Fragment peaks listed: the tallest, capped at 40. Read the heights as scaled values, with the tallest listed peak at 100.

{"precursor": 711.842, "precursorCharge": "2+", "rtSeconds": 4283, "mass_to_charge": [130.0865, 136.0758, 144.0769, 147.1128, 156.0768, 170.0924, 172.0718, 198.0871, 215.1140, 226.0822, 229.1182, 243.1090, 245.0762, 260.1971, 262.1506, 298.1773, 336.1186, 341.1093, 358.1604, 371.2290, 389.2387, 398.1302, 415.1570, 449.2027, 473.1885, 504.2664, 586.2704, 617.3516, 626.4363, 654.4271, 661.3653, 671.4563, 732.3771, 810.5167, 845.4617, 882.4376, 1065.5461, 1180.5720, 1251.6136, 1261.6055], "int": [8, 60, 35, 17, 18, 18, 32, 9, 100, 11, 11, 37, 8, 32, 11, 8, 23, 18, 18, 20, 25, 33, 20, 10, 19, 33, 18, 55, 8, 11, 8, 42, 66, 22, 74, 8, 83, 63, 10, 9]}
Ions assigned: 147.1128 y1 +K, 260.1971 y2 +L, 389.2387 y3 +E, 504.2664 y4 +D, 617.3516 y5 +L, 732.3771 y6 +D, 845.4617 y7 +I, 1065.5461 y9 +GY, 1180.5720 y10 +D, 1251.6136 y11 +A, 172.0718 b1 +(cam)-N, 243.1090 b2 +A, 415.1570 b4 +DG, 130.0865 y1-NH3, 371.2290 y3-H2O, 226.0822 b2-NH3, 341.1093 b3-NH3, 398.1302 b4-NH3, 144.0769 a1, 215.1140 a2, 229.1182 int(ID), 245.0762 int(DE), 336.1186 int(DGY), 358.1604 int(LDE), 449.2027 int(DGYI), 473.1885 int(DLDE), 136.0758 immonium Y
Candidate: (cam)-NADGYIDLDELK, probability 55%
Measured neutral mass: 1421.669 Da

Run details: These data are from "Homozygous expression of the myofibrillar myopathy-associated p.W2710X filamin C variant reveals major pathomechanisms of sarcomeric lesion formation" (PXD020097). The material is from Mus musculus. Digestion: trypsin. Acquisition instrument: Q Exactive.